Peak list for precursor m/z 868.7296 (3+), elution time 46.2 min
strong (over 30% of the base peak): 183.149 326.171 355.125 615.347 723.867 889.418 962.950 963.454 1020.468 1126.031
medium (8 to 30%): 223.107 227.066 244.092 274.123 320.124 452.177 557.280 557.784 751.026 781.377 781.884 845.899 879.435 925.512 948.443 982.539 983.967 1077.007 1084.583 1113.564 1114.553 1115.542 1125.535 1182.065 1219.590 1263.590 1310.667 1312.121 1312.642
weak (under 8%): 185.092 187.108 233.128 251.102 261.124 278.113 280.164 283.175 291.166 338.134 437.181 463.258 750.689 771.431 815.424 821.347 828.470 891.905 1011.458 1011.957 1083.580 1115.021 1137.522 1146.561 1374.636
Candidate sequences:
- (-17.03)-QDQPIDFSEDARPSPC(+57.02)YQLAQR: very strong
Formula: C111H166N32O39S
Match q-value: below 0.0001
Source protein: Large ribosomal subunit protein mL38 (MRPL38, Q96DV4)
Residues: 275-296
Protein's organism: Homo sapiens
Measured neutral mass: 2603.167 Da
Labelled peaks: 1219.590 y10 | 723.867 y12²⁺ | 781.377 y13²⁺ | 845.899 y14²⁺ | 889.418 y15²⁺ | 962.950 y16²⁺ | 1020.468 y17²⁺ | 1077.007 y18²⁺ | 1125.535 y19²⁺ | 750.689 y19³⁺ | 227.066 b2 | 355.125 b3 | 452.177 b4 | 1011.458 y17-H2O²⁺ | 1011.957 y17-NH3²⁺ | 185.092 int PS | 244.092 int DQ | 326.171 int PID | 781.884 y13²⁺ M+1 | 963.454 y16²⁺ M+1 | 1126.031 y19²⁺ M+1

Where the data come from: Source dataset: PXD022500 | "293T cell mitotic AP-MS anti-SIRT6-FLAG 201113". The sample derives from Homo sapiens. Sample conditions: strain: HEK293T; material: cells; treatment: paclitaxel (mitotic arrest); time: mitosis; medium: DMEM with 10% fetal bovine serum; extract: anti-FLAG immunoprecipitation, in-gel digest. The digest was prepared with trypsin. Fragment spectra were generated by HCD and measured on Q Exactive HF.